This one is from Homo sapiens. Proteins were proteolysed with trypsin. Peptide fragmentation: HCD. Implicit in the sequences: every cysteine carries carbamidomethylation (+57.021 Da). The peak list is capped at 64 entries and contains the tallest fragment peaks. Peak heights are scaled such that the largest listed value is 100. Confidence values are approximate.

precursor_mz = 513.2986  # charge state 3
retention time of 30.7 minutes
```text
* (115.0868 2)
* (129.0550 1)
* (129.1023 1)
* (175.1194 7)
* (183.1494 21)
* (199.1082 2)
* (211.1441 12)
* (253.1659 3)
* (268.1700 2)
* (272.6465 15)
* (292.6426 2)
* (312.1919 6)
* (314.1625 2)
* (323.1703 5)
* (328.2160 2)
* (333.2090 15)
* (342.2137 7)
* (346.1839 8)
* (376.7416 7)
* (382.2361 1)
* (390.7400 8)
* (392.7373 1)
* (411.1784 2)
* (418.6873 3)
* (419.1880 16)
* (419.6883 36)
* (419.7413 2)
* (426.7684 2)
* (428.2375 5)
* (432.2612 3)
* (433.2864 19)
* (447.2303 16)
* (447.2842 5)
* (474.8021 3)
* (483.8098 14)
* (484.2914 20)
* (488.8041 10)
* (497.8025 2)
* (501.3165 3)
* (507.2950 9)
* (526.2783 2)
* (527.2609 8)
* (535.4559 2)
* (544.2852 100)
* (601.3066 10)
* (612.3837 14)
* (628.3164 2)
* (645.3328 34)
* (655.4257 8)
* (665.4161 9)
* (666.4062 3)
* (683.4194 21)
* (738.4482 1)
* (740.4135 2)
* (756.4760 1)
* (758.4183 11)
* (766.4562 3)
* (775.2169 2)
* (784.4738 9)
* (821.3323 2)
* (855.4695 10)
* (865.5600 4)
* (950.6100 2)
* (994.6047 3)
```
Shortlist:
- LRVDKAPLTPTGNR [very strong, 99%]
Modifications: none; Formula: C66H116N22O20; Monoisotopic mass: 1536.8736 Da; Source protein: Transcription factor 19 (TCF19, Q9Y242); Location: 255-268; Observed mass: 1536.874 Da
Fragment ions: y1 at 175.1194, int PL-28 at 183.1494, int TP at 199.1082, int PL at 211.1441, b2-17 at 253.1659, y5^2 at 272.6465, int PLT at 312.1919, y6-18^2 at 314.1625, y6^2 at 323.1703, b6-18^2 at 333.2090, b6^2 at 342.2137, y3 at 346.1839, b7^2 at 390.7400, y8^2 at 428.2375, y4 at 447.2303, b8^2 at 447.2842, b4 at 484.2914, b9-18^2 at 488.8041, b9^2 at 497.8025, prec-18^3 at 507.2950, y5-18 at 526.2783, y5-17 at 527.2609, y5 at 544.2852, b5 at 612.3837, y6 at 645.3328, a6 at 655.4257, b6-18 at 665.4161, b6 at 683.4194, y7-18 at 740.4135, y7 at 758.4183, y8 at 855.4695, b9 at 994.6047